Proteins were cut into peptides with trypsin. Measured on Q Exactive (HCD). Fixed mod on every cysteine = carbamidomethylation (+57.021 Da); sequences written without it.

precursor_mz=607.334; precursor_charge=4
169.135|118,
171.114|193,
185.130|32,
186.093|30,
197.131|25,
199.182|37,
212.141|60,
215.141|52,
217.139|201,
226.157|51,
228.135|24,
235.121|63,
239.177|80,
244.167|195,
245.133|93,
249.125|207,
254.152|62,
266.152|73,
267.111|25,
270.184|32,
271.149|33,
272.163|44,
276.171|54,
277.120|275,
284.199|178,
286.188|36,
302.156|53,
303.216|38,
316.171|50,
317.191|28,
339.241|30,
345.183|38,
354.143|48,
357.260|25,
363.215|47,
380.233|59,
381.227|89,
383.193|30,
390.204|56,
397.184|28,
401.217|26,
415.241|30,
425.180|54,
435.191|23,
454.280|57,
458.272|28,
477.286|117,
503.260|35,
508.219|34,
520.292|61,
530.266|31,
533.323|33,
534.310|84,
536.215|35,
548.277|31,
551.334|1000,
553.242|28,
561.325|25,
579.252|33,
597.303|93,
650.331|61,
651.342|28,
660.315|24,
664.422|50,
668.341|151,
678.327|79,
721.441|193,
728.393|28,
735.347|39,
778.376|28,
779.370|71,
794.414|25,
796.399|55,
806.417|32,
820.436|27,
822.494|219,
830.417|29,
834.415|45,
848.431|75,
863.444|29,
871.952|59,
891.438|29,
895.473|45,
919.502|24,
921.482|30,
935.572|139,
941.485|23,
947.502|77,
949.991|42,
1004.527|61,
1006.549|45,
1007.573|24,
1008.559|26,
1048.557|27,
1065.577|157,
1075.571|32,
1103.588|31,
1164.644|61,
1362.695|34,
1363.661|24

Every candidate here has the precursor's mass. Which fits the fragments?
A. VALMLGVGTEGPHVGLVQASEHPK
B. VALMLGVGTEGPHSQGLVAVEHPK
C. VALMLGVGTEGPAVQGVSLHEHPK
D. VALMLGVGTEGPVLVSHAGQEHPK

Candidate A, VALMLGVGTEGPHVGLVQASEHPK. Counting the matched b and y ions gives 17 for A, 13 for B, 12 for C and 11 for D.

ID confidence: confident, 99%
Explained peaks:
b(2): 171.114
y(2)-H2O: 226.157
y(2): 244.167
int. LGV: 270.184
b(3): 284.199
int. MLG: 302.156
int. ALM: 316.171
int. SEH: 354.143
y(3)-H2O: 363.215
y(3): 381.227
b(4): 415.241
int. ASEH: 425.180
y(5): 597.303
y(6)-H2O: 650.331
y(6): 668.341
y(14)++: 728.393
y(7)-NH3: 779.370
y(7): 796.399
y(17)-NH3++: 863.444
y(17)++: 871.952
y(8): 895.473
y(18)++: 921.482
y(19)-NH3++: 941.485
y(19)++: 949.991
y(20)++: 1006.549
y(9): 1008.559
y(10)-NH3: 1048.557
y(10): 1065.577
y(11): 1164.644